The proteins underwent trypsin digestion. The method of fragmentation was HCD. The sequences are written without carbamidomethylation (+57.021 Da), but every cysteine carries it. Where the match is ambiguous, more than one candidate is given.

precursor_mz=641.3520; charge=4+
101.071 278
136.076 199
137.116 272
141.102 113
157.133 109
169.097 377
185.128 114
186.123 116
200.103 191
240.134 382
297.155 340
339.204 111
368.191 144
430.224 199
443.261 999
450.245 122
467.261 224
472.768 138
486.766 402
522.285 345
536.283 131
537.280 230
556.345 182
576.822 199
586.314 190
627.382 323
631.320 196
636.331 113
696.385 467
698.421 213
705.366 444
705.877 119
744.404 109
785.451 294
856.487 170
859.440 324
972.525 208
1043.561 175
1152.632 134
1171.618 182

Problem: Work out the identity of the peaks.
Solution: 443.261 y5, 556.345 y6 +I, 627.382 y7 +A, 698.421 y8 +A, 785.451 y9 +S, 856.487 y10 +A, 1152.632 y13 +PAQ, 576.822 y13++, 696.385 y16++ +PAA, 200.103 b2 +AQ, 450.245 b4 +HL, 537.280 b5 +S, 705.366 b7 +PA, 859.440 b9 +PG, 430.224 b9++, 972.525 b10 +L, 486.766 b10++, 1043.561 b11 +A, 522.285 b11++, 1171.618 b12 +Q, 586.314 b12++, 705.877 b15++ +PAA, 186.123 y2-H2O, 141.102 int(PA-CO), 157.133 int(LA-CO), 169.097 int(PA), 185.128 int(LA), 240.134 int(PAA), 297.155 int(AQP), 339.204 int(APGL), 368.191 int(AQPA), 467.261 int(PGLAQ), 536.283 int(PAAPAQ), 101.071 Imm-Q

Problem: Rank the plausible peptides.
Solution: AQHLSPAPGLAQPAAPAQASAAIPAAGK
Probability: 99%
Not ruled out: none

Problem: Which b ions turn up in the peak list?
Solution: b2, b4, b5, b7, b9, b10, b11, b12 and b15.

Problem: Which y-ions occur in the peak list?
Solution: y5, y6, y7, y8, y9, y10, y13 and y16.